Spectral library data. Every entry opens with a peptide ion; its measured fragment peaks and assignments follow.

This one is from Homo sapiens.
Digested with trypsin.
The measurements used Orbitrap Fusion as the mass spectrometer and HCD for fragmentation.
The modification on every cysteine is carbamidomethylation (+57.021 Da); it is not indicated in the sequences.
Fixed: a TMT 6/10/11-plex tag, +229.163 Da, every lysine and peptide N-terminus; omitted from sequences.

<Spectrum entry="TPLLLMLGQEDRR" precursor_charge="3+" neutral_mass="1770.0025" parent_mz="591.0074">
<mz_values>102.055 104.053 110.071 120.081 136.076 166.114 173.461 175.119 230.170 248.181 331.218 376.275 475.344 541.355 576.333 586.376 604.387 611.967 637.335 654.439 665.847 683.859 684.110 687.902 720.904 731.324 743.342 760.369 767.523 807.447 807.953 856.429 860.366 887.126 898.563 911.474 987.469 1007.435 1108.482 1440.794</mz_values>
<intensity_values>14 14 22 25 79 95 16 20 33 15 32 100 46 26 15 12 33 11 10 48 12 23 13 14 31 23 28 11 49 24 35 15 26 16 27 13 12 12 14 21</intensity_values>
<label>"immonium E" "immonium M" "" "" "" "y2^2" "" "y1" "tag ion" "" "b1" "" "" "b3" "" "" "" "" "" "b4" "" "" "" "" "y12^2" "" "y6-NH3" "y6" "b5" "" "" "y7-NH3" "" "" "b6" "" "y8-NH3" "" "" "b11"</label>
</Spectrum>
Chance of being right: 0.99

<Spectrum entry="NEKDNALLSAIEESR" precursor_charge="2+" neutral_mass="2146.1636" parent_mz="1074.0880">
<mz_values>119.343 119.348 119.398 149.534 149.541 149.549 149.555 149.561 173.462 175.119 230.170 248.181 262.151 376.275 391.194 622.356 678.895 722.414 748.927 757.930 784.428 784.931 791.387 805.967 837.966 904.471 945.540 995.525 1017.560 1059.584 1065.085 1065.579 1130.617 1171.548 1202.636 1243.703 1356.786 1610.929 1886.028 1990.046</mz_values>
<intensity_values>23 11 21 10 12 38 13 15 17 15 46 15 26 12 12 10 12 11 11 11 11 12 14 30 16 11 46 11 10 11 44 100 11 20 57 12 14 14 11 36</intensity_values>
<label>"" "" "" "" "" "" "" "" "" "y1" "tag ion" "" "y2" "" "y3" "b7^2" "b8^2" "b9^2" "b10-H2O^2" "b10^2" "" "" "y7" "b11-NH3^2" "y13^2" "y8" "b4" "" "y9" "b5" "parent-H2O^2" "parent-NH3^2" "b6" "" "y11" "b7" "b8" "" "b13" ""</label>
</Spectrum>
Chance of being right: 0.99